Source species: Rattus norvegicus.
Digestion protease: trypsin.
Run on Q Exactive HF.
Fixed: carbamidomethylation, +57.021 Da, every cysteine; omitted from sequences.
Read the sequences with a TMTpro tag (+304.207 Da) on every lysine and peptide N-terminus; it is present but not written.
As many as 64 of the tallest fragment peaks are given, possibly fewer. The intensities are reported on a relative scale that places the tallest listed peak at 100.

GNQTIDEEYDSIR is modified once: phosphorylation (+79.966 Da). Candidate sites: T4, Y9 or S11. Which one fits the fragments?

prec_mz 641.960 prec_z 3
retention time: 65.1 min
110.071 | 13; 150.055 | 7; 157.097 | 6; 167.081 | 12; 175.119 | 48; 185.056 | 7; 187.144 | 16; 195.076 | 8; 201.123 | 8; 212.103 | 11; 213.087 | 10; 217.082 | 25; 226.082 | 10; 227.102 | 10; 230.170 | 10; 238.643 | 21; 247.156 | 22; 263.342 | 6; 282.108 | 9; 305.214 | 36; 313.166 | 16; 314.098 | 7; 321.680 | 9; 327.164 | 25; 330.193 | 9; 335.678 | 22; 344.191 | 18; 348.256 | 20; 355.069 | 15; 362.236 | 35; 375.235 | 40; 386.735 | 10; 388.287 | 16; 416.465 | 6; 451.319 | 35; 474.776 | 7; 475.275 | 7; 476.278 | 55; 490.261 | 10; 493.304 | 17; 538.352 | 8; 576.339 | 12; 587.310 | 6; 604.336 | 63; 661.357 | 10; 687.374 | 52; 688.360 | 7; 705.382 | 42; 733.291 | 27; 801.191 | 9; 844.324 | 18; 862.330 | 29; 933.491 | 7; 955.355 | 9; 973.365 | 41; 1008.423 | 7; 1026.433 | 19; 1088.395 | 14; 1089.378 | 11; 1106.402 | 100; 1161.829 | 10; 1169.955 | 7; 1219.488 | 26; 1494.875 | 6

Ion(s) y3 at 375.235 and y4 at 490.261: match for Y9, no match for S11. Y9 accounts for b4 at 705.382, y6 at 862.330 and y8 at 1106.402, which T4 cannot do. The site is Y9, that is, GNQTIDEEY[Phospho]DSIR.

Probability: 99%
Fragment annotation: y1 at 175.119, internal SI at 201.123, intact tag at 305.214, b1 at 362.236, y3 at 375.235, b2 at 476.278, y4 at 490.261, a3 at 576.339, b3-NH3 at 587.310, b3 at 604.336, b4-H2O at 687.374, b4-NH3 at 688.360, b4 at 705.382, y5 at 733.291, y6-H2O at 844.324, y6 at 862.330, b6 at 933.491, y7-H2O at 973.365, y8-H2O at 1088.395, y8-NH3 at 1089.378, y8 at 1106.402, y9 at 1219.488